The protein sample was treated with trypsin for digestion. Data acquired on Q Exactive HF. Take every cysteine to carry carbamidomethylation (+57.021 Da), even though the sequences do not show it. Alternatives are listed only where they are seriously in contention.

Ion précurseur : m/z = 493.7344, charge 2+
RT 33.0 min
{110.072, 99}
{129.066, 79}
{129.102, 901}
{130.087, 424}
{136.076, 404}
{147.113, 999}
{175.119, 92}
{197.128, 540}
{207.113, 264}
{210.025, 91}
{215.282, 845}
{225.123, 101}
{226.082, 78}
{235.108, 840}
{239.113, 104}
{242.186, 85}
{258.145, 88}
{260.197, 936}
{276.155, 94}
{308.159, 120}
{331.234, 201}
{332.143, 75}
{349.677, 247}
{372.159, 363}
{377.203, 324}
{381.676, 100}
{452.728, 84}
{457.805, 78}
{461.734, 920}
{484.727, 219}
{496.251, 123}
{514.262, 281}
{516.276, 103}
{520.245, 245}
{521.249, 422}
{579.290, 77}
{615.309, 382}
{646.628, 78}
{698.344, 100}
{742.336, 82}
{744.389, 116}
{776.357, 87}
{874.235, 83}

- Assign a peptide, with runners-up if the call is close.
  1. [Gln->pyro-Glu]-QLM[Oxidation]THTEK | near certain, 99%

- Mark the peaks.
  {"147.113": "y1", "461.734": "p-CH4SO++", "129.102": "y1-H2O", "197.128": "a2", "130.087": "y1-NH3", "615.309": "y5", "372.159": "b3", "377.203": "y3", "514.262": "y4", "207.113": "b2-H2O", "349.677": "y6-CH4SO++", "484.727": "p-H2O++", "496.251": "y4-H2O", "308.159": "y5++", "225.123": "b2", "381.676": "y6++", "698.344": "y6-CH4SO", "110.072": "immonium H", "276.155": "y2", "258.145": "y2-H2O", "776.357": "b7-CH4SO"}

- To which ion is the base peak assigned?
  The annotation at m/z 147.113 is y1, which stands for the last residue (K), charge 1+.

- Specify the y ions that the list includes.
  y1, y2, y3, y4, y5 and y6.

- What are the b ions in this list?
  b2 and b3.

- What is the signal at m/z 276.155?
  Ion: y2. m/z: 276.155. Corresponds to the last 2 residues (EK), charge 1+.